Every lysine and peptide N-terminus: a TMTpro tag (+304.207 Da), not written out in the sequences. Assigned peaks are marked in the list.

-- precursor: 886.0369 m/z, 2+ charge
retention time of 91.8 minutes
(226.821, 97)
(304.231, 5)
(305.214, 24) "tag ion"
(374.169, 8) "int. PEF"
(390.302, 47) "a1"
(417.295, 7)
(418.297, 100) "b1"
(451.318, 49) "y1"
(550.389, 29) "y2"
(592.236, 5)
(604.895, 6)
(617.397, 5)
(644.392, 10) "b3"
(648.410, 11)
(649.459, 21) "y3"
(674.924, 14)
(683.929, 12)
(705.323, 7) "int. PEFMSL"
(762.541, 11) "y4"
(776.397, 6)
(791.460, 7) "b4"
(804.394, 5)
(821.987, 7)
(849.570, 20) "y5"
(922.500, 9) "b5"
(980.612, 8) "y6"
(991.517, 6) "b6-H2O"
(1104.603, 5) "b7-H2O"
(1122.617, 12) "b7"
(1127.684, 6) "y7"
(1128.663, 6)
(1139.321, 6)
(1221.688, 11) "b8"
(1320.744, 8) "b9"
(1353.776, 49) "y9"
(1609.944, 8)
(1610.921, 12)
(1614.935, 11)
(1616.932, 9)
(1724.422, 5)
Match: LPEFMSLVVK
Certainty: confident
Runners-up: none in contention
PTMs: only the fixed ones
Monoisotopic mass: 1770.0611 Da
Taxon: Bdellovibrio bacteriovorus

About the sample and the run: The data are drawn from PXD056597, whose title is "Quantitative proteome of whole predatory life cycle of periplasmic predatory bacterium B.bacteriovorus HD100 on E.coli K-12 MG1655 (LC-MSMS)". The material is from Bdellovibrio bacteriovorus HD100. Experimental condition: strain: HD100 and K-12 MG1655; material: cell pellet; genotype: wild type; medium: Ca/HEPES buffer. Protein digestion was performed with trypsin. Measured on Orbitrap Fusion Lumos.